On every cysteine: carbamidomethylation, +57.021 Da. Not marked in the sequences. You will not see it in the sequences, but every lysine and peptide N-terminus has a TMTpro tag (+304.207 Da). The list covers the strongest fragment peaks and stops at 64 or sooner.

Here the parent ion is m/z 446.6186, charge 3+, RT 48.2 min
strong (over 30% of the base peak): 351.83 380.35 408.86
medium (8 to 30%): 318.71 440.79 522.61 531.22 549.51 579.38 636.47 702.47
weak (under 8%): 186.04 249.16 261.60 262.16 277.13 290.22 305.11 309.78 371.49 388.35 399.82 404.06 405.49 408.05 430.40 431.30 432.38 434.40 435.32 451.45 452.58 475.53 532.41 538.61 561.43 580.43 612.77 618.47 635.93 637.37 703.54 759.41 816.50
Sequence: GILNGQK - 85%
Modifications: only the fixed ones
Formula: C47[13C]14H106N12[15N]4O16
Monoisotopic mass: 1336.8324 Da
Matched intensity: 49%
Backbone bonds with an ion: 4 of 6
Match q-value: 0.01
Observed mass: 1336.834 Da
Residues the ladder does not order: G1-I2, L3-N4
Explained peaks:
351.83  b4++
380.35  b5++
636.47  y3+
318.71  y3++
702.47  b4+
579.38  y2+
440.79  precursor-H2O+++
451.45  y1+
435.32  b6-H2O++
290.22  y2++
759.41  b5+
580.43  y2+ isotope
637.37  y3+ isotope
475.53  b2+
434.40  y1-NH3+
432.38  y5++
703.54  b4+ isotope
452.58  y1+ isotope

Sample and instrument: The biological material was derived from Mus musculus. Conditions of this sample: material: retina; mixed conditions: nine mouse strains at 4, 12 and 18 months, both sexes, plus pooled carrier channel. Protease used: trypsin. Spectra were recorded on Orbitrap Eclipse using CID fragmentation. The fragment scans are low resolution (about ±0.5 m/z).